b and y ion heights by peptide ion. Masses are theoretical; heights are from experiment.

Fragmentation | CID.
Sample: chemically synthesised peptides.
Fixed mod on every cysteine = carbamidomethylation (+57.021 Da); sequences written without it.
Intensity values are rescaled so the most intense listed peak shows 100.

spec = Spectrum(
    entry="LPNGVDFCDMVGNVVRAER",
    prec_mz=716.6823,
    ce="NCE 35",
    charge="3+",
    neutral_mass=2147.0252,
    peaks={
    450.754: (4, "y(8)++"),
    481.277: (4, "b(5)"),
    500.288: (2, "y(9)++"),
    565.809: (25, "y(10)++"),
    596.304: (6, "b(6)"),
    623.322: (6, "y(11)++"),
    703.337: (17, "y(12)++"),
    776.872: (46, "y(13)++"),
    834.385: (100, "y(14)++"),
    883.919: (12, "y(15)++"),
    912.430: (56, "y(16)++"),
    922.943: (6, "b(17)++"),
    969.451: (90, "y(17)++"),
    987.464: (4, "b(18)++"),
    1018.430: (21, "b(9)")
}
)

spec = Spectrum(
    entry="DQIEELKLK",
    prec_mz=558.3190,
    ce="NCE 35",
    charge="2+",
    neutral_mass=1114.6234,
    peaks={
    244.093: (64, "b(2)"),
    260.197: (14, "y(2)"),
    357.177: (14, "b(3)"),
    380.234: (2, "y(6)++"),
    388.292: (12, "y(3)"),
    428.724: (2, "b(7)++"),
    436.776: (10, "y(7)++"),
    485.266: (6, "b(8)++"),
    486.219: (10, "b(4)"),
    500.806: (41, "y(8)++"),
    501.376: (62, "y(4)"),
    615.262: (10, "b(5)"),
    630.419: (33, "y(5)"),
    728.346: (14, "b(6)"),
    759.461: (100, "y(6)"),
    856.441: (7, "b(7)"),
    872.545: (96, "y(7)"),
    969.525: (18, "b(8)")
}
)

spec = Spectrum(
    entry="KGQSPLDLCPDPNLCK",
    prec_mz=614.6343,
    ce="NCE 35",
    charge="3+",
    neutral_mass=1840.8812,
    peaks={
    307.143: (3, "y(2)"),
    314.182: (1, "b(3)"),
    316.165: (2, "y(5)++"),
    363.693: (2, "b(7)++"),
    401.214: (3, "b(4)"),
    420.228: (21, "y(3)"),
    422.205: (55, "y(7)++"),
    500.250: (80, "b(9)++"),
    502.220: (18, "y(8)++"),
    548.776: (2, "b(10)++"),
    558.762: (4, "y(9)++"),
    606.290: (9, "b(11)++"),
    631.323: (12, "y(5)"),
    711.838: (2, "b(13)++"),
    721.344: (2, "y(12)++"),
    726.378: (10, "b(7)"),
    746.350: (3, "y(6)"),
    768.380: (10, "b(14)++"),
    828.890: (3, "y(14)++"),
    839.462: (17, "b(8)"),
    843.403: (100, "y(7)"),
    848.395: (7, "b(15)++"),
    999.493: (27, "b(9)"),
    1003.434: (4, "y(8)")
}
)

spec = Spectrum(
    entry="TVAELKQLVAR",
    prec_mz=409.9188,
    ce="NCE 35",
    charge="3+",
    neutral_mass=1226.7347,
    peaks={
    173.116: (19, "y(3)++"),
    201.123: (12, "b(2)"),
    246.156: (2, "y(2)"),
    345.224: (3, "y(3)"),
    401.203: (1, "b(4)"),
    442.266: (1, "b(8)++"),
    458.309: (2, "y(4)"),
    478.798: (3, "y(8)++"),
    514.287: (100, "b(5)"),
    563.851: (2, "y(10)++"),
    586.367: (1, "y(5)")
}
)

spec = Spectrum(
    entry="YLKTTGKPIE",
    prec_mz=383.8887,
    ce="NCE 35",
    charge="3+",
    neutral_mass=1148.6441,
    peaks={
    148.060: (58, "y(1)"),
    277.155: (42, "b(2)"),
    304.176: (17, "b(5)++"),
    322.684: (8, "y(6)++"),
    373.208: (21, "y(7)++"),
    405.250: (4, "b(3)"),
    437.256: (100, "y(8)++"),
    445.261: (21, "b(8)++"),
    486.292: (8, "y(4)"),
    493.798: (75, "y(9)++"),
    501.803: (67, "b(9)++"),
    543.314: (25, "y(5)"),
    607.345: (4, "b(5)"),
    745.409: (4, "y(7)")
}
)

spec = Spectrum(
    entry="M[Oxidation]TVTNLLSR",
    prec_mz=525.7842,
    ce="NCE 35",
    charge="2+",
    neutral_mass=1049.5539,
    peaks={
    175.119: (3, "y(1)"),
    249.090: (30, "b(2)"),
    262.151: (24, "y(2)"),
    348.159: (22, "b(3)"),
    375.235: (23, "y(3)"),
    401.743: (1, "y(7)++"),
    449.206: (7, "b(4)"),
    452.267: (1, "y(8)++"),
    488.319: (9, "y(4)"),
    563.249: (2, "b(5)"),
    602.362: (20, "y(5)"),
    676.333: (8, "b(6)"),
    703.410: (100, "y(6)"),
    789.417: (9, "b(7)"),
    802.478: (50, "y(7)"),
    876.450: (2, "b(8)"),
    903.526: (5, "y(8)")
}
)

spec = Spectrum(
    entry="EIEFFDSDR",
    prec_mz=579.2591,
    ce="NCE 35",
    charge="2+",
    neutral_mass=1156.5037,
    peaks={
    175.119: (5, "y(1)"),
    243.134: (6, "b(2)"),
    246.606: (2, "y(4)++"),
    290.146: (5, "y(2)"),
    320.140: (3, "y(5)++"),
    372.177: (6, "b(3)"),
    377.178: (22, "y(3)"),
    393.674: (5, "y(6)++"),
    458.196: (10, "y(7)++"),
    492.205: (77, "y(4)"),
    514.738: (10, "y(8)++"),
    519.245: (7, "b(4)"),
    639.273: (100, "y(5)"),
    666.313: (4, "b(5)"),
    781.340: (8, "b(6)"),
    786.342: (48, "y(6)"),
    868.372: (3, "b(7)"),
    915.384: (26, "y(7)"),
    983.399: (5, "b(8)"),
    1028.468: (1, "y(8)")
}
)

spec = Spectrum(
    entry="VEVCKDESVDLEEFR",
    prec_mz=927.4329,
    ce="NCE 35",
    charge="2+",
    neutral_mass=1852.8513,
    peaks={
    322.187: (13, "y(2)"),
    328.187: (5, "b(3)"),
    451.230: (15, "y(3)"),
    454.230: (3, "y(7)++"),
    488.217: (5, "b(4)"),
    497.746: (1, "y(8)++"),
    562.267: (1, "y(9)++"),
    580.273: (16, "y(4)"),
    581.258: (4, "b(10)++"),
    616.312: (8, "b(5)"),
    619.780: (3, "y(10)++"),
    683.828: (19, "y(11)++"),
    693.357: (72, "y(5)"),
    702.322: (7, "b(12)++"),
    731.339: (20, "b(6)"),
    763.843: (47, "y(12)++"),
    766.843: (3, "b(13)++"),
    808.384: (45, "y(6)"),
    813.377: (100, "y(13)++"),
    840.377: (4, "b(14)++"),
    860.382: (28, "b(7)"),
    877.899: (15, "y(14)++"),
    907.452: (23, "y(7)"),
    947.414: (4, "b(8)"),
    994.484: (49, "y(8)"),
    1046.482: (17, "b(9)"),
    1123.527: (45, "y(9)"),
    1161.509: (31, "b(10)"),
    1238.554: (95, "y(10)"),
    1274.593: (5, "b(11)"),
    1366.649: (31, "y(11)"),
    1403.636: (8, "b(12)"),
    1526.679: (13, "y(12)"),
    1532.678: (5, "b(13)"),
    1625.748: (4, "y(13)"),
    1679.747: (5, "b(14)")
}
)

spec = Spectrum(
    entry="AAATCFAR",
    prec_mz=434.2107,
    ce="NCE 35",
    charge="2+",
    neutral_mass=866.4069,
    peaks={
    143.081: (16, "b(2)"),
    175.119: (5, "y(1)"),
    214.119: (14, "b(3)"),
    246.156: (6, "y(2)"),
    277.131: (4, "y(4)++"),
    315.166: (17, "b(4)"),
    327.655: (8, "y(5)++"),
    363.174: (100, "y(6)++"),
    393.224: (18, "y(3)"),
    398.692: (10, "y(7)++"),
    475.197: (5, "b(5)"),
    553.255: (48, "y(4)"),
    622.265: (3, "b(6)"),
    654.303: (51, "y(5)"),
    693.302: (6, "b(7)"),
    725.340: (67, "y(6)"),
    796.377: (2, "y(7)")
}
)

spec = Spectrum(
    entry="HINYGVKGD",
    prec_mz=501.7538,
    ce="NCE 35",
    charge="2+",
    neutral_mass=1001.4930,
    peaks={
    191.066: (7, "y(2)"),
    251.150: (45, "b(2)"),
    319.161: (30, "y(3)"),
    319.661: (5, "y(6)++"),
    365.193: (5, "b(3)"),
    376.682: (1, "y(7)++"),
    406.724: (5, "b(7)++"),
    418.230: (6, "y(4)"),
    433.224: (1, "y(8)++"),
    435.235: (44, "b(8)++"),
    475.251: (11, "y(5)"),
    528.257: (7, "b(4)"),
    585.278: (6, "b(5)"),
    638.314: (11, "y(6)"),
    684.346: (100, "b(6)"),
    752.357: (89, "y(7)"),
    812.441: (13, "b(7)"),
    865.441: (19, "y(8)")
}
)

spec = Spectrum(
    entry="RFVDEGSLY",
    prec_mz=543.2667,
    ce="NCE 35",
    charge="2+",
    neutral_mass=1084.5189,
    peaks={
    182.081: (34, "y(1)"),
    295.165: (16, "y(2)"),
    382.197: (2, "y(3)"),
    396.188: (2, "b(7)++"),
    403.245: (6, "b(3)"),
    439.219: (14, "y(4)"),
    452.730: (18, "b(8)++"),
    518.272: (6, "b(4)"),
    568.261: (3, "y(5)"),
    647.315: (6, "b(5)"),
    683.288: (4, "y(6)"),
    704.336: (3, "b(6)"),
    791.368: (35, "b(7)"),
    904.452: (100, "b(8)")
}
)